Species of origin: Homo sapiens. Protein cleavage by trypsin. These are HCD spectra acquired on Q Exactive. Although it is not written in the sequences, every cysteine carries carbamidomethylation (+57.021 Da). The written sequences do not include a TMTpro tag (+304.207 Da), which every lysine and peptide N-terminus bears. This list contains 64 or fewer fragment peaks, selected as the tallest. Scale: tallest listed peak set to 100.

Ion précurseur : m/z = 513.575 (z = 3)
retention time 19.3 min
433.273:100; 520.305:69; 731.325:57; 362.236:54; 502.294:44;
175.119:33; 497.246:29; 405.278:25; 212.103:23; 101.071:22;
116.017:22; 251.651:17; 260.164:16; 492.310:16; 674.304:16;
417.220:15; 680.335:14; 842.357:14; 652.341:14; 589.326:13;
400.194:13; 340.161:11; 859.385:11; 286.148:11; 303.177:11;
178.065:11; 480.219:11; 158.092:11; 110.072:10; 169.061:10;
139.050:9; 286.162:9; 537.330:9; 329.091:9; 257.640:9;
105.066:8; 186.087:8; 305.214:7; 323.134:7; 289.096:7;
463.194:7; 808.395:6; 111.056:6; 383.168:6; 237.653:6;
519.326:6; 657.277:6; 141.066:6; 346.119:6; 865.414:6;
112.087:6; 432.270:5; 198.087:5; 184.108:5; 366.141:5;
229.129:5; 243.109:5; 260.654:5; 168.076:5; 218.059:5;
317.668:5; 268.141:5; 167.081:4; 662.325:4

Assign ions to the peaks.
175.119 = y1, 303.177 = y2, 417.220 = y3, 257.640 = y4++, 674.304 = y5, 731.325 = y6, 859.385 = y7, 362.236 = b1, 433.273 = b2, 520.305 = b3, 680.335 = b4, 808.395 = b5, 865.414 = b6, 158.092 = y1-NH3, 286.148 = y2-NH3, 400.194 = y3-NH3, 497.246 = y4-NH3, 657.277 = y5-NH3, 842.357 = y7-NH3, 502.294 = b3-H2O, 662.325 = b4-H2O, 405.278 = a2, 492.310 = a3, 652.341 = a4, 184.108 = int PN-CO, 186.087 = int QG, 212.103 = int PN, 218.059 = int GC, 243.109 = int NQ, 289.096 = int CQ, 340.161 = int PNQ, 346.119 = int CQG, 101.071 = Imm-Q, 112.087 = Imm-R-NH3, 305.214 = whole tag

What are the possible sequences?
- GASCQGCPNQR, almost certain, 99%

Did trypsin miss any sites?
There are none.

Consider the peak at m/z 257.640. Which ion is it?
The peak at m/z 257.640 belongs to y4++, i.e. the last 4 residues (PNQR), charge 2+.

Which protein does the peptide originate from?
Cytosolic Fe-S cluster assembly factor NUBP1 (NUBP1, P53384), residues 19 to 29.